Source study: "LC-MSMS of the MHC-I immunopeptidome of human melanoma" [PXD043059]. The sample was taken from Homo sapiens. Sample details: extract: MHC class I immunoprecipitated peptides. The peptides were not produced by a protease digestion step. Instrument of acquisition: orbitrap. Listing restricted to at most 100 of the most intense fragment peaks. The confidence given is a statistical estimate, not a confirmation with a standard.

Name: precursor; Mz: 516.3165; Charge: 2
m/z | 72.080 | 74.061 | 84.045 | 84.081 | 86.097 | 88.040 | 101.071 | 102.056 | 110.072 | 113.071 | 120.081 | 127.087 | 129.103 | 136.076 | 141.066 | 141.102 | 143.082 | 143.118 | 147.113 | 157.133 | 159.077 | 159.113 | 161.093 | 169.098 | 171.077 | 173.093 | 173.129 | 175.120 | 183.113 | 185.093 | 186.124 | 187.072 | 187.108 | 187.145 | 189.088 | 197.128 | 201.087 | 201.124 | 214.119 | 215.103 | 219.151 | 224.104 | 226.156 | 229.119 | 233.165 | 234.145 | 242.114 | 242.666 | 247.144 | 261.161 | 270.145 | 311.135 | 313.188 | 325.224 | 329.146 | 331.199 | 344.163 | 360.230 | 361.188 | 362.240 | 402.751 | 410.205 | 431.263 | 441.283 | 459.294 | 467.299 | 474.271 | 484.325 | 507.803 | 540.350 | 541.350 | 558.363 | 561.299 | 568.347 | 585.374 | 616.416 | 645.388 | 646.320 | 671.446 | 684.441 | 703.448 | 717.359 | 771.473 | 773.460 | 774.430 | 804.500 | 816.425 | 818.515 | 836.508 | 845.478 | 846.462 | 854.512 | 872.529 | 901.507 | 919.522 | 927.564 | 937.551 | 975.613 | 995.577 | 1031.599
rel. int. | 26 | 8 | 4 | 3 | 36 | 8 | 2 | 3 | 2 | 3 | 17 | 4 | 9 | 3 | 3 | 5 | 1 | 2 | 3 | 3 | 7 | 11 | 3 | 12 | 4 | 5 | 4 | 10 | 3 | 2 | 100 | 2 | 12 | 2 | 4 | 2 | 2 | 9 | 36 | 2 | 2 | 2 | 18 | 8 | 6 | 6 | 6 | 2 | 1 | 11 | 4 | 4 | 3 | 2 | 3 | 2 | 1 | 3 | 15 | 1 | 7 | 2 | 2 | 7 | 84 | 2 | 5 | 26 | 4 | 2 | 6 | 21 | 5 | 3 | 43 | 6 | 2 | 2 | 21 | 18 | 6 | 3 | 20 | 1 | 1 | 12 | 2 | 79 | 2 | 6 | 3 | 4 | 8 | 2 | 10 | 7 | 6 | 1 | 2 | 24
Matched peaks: 147.113 y1, 234.145 y2, 362.240 y3, 459.294 y4, 558.363 y5, 671.446 y6, 818.515 y7, 214.119 b2, 361.188 b3, 474.271 b4, 129.103 y1-H2O, 441.283 y4-H2O, 540.350 y5-H2O, 344.163 b3-NH3, 186.124 a2, 507.803 precursor-NH3^2, 197.128 internal-VP, 219.151 internal-VF-CO, 226.156 internal-PK, 233.165 internal-FL-CO, 247.144 internal-VF, 261.161 internal-FL, 313.188 internal-PKS, 325.224 internal-VPK, 360.230 internal-VFL, 72.080 imm. V, 84.081 imm. K-NH3, 86.097 imm. L/I, 120.081 imm. F
Match: NVFLVPKSK
Chance of being right: 99%
PTMs: none
Calculated mass: 1030.6175 Da
Mass error: +0.9 ppm
Share of listed intensity explained: 56%
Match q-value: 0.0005
Protein's organism: Homo sapiens
Neutral mass: 1030.618 Da
Residues whose order the peaks leave open: N1-V2